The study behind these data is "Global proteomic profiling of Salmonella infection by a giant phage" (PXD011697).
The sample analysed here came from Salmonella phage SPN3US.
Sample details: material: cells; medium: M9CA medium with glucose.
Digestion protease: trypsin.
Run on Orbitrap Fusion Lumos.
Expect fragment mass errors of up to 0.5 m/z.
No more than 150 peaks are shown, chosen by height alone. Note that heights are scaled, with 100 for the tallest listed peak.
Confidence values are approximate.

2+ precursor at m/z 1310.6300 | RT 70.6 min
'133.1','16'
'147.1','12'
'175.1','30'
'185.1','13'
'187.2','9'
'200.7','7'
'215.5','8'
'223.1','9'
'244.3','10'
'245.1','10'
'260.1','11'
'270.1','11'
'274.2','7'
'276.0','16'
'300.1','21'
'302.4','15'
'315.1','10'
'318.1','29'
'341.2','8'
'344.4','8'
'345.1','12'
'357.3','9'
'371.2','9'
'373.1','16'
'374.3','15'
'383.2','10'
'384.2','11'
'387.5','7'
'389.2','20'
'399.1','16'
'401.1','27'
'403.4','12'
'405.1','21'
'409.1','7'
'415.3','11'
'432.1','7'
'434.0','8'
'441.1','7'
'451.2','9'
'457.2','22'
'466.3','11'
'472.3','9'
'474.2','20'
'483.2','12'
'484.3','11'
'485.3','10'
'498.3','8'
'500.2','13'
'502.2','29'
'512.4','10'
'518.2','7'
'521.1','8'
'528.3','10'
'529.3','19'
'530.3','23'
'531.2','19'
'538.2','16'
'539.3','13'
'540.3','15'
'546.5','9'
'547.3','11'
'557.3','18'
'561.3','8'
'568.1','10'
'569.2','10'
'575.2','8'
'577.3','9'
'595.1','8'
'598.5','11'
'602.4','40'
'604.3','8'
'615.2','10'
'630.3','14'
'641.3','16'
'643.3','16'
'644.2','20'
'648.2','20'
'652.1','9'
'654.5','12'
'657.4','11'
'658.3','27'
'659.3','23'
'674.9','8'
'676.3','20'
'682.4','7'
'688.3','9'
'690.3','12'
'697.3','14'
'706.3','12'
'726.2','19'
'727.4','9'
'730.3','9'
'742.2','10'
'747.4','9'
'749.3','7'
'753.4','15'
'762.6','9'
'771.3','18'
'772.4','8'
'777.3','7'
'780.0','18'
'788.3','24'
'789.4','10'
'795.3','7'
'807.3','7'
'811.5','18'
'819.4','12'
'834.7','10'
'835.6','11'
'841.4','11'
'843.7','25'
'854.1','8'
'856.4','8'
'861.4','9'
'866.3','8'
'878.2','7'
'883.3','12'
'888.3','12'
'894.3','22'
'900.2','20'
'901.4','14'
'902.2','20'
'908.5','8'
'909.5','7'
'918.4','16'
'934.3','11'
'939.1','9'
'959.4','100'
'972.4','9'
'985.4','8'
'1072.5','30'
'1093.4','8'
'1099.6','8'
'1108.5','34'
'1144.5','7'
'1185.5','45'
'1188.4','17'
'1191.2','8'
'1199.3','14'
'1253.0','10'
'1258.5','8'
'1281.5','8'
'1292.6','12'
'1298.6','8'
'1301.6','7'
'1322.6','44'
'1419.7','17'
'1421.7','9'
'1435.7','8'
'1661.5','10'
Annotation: 175.1 -> y1, 276.0 -> y2, 474.2 -> y4, 602.4 -> y6, 788.3 -> y8, 959.4 -> y11, 1072.5 -> y12, 1185.5 -> y13, 1322.6 -> y14, 1421.7 -> y15, 780.0 -> y16^2+, 1108.5 -> y22^2+, 245.1 -> b2, 405.1 -> b3, 502.2 -> b4, 706.3 -> b6, 819.4 -> b7, 934.3 -> b8, 1298.6 -> b11, 1435.7 -> b12, 457.2 -> y4-NH3, 771.3 -> y8-NH3, 688.3 -> b6-H2O, 1281.5 -> b11-NH3, 531.2 -> y5 or a5, 1301.6 -> p-H2O^2+, 772.4 -> y8-NH3 isotope, 789.4 -> y8 isotope
Top hit: MLC(+57.02)PGFIDQHVHLIGGGGEAGPTTR
Certainty: fairly high, 90%
Share of listed intensity explained: 30%